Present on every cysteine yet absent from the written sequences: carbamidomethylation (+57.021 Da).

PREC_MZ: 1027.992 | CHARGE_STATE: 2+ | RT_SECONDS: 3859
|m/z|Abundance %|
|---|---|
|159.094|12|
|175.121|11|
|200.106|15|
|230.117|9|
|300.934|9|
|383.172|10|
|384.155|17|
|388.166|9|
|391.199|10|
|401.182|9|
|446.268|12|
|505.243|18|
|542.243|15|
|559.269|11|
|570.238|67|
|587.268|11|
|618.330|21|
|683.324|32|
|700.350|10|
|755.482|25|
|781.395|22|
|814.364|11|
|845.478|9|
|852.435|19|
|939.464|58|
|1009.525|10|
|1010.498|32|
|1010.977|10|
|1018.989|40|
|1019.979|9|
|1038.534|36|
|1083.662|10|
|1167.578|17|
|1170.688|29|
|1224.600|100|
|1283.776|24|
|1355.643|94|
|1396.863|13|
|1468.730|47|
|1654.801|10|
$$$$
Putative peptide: QASNWLMGEVSAYLNSER, probability 90%
Bond coverage: 14 of 17
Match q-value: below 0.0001
Source protein: Aspartyl/glutamyl-tRNA(Asn/Gln) amidotransferase subunit B (gatB, A0A2R7ZYQ8)
Location: 340-357
Taxon: Carnobacterium divergens
Measured neutral mass: 2053.969 Da
Ion assignments:
imm W: 159.094
y1: 175.121
b2: 200.106
b4-H2O: 383.172
b4-NH3: 384.155
internal-SNW: 388.166
y3: 391.199
b4: 401.182
y4: 505.243
a5: 559.269
b5-NH3: 570.238
b5: 587.268
y5: 618.330
b6-NH3: 683.324
b6: 700.350
y6: 781.395
b7-NH3: 814.364
y7: 852.435
y8: 939.464
precursor-H2O(2+): 1018.989
y9: 1038.534
y10: 1167.578
y11: 1224.600
y12: 1355.643
y13: 1468.730
y14: 1654.801

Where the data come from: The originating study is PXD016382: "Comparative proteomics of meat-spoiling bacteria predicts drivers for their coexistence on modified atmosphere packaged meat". The sample: material: bacterial cells; medium: meat simulation medium; time: exponential growth phase. The peptides come from proteins digested with trypsin. The spectra come from Q Exactive HF-X, and fragmentation was by HCD.